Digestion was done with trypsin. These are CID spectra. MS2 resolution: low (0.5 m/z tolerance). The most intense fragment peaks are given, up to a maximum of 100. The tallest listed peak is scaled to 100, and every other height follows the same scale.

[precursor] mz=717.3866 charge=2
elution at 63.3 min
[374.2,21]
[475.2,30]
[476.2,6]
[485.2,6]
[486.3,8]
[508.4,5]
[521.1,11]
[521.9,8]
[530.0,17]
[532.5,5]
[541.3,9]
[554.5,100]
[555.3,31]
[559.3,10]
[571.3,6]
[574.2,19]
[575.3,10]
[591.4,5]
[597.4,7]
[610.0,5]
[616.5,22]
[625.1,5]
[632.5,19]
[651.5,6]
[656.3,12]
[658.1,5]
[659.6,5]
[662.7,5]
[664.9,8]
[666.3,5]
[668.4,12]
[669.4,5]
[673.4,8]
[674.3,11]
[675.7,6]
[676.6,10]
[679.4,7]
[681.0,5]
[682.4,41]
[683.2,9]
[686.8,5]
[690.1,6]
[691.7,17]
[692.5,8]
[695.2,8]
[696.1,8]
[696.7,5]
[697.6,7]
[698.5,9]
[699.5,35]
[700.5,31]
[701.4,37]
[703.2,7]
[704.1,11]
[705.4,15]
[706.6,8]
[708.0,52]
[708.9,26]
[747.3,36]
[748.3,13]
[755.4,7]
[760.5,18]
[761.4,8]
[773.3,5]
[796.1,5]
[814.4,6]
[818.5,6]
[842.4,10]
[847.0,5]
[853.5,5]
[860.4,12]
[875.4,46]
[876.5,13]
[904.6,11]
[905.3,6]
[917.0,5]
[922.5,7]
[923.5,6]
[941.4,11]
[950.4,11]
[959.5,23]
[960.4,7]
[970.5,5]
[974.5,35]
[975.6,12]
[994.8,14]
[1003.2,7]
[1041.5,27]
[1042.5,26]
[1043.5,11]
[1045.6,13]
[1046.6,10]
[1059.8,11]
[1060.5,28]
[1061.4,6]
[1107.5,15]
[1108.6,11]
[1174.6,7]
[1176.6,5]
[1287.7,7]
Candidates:
1. GISMAVDSVVTNLK	0.99
Modified residues: none
Formula: C61H108N16O21S
Mass error: -0.6 ppm
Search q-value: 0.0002
Precursor neutral mass: 1432.759 Da
Order not shown by the fragments: G1-I2
Ion assignments: 374.2 (y3), 475.2 (y4), 476.2 (y4 isotope), 541.3 (b6-H2O), 559.3 (b6), 574.2 (y5), 632.5 (y12++), 656.3 (b7-H2O), 673.4 (y6), 674.3 (b7), 708.0 (p-H2O++), 760.5 (y7), 842.4 (b9-H2O), 860.4 (b9), 875.4 (y8), 876.5 (y8 isotope), 941.4 (b10-H2O), 959.5 (b10), 960.4 (b10 isotope), 974.5 (y9), 975.6 (y9 isotope), 1045.6 (y10), 1046.6 (y10 isotope), 1060.5 (b11), 1061.4 (b11 isotope), 1174.6 (b12), 1176.6 (y11), 1287.7 (b13)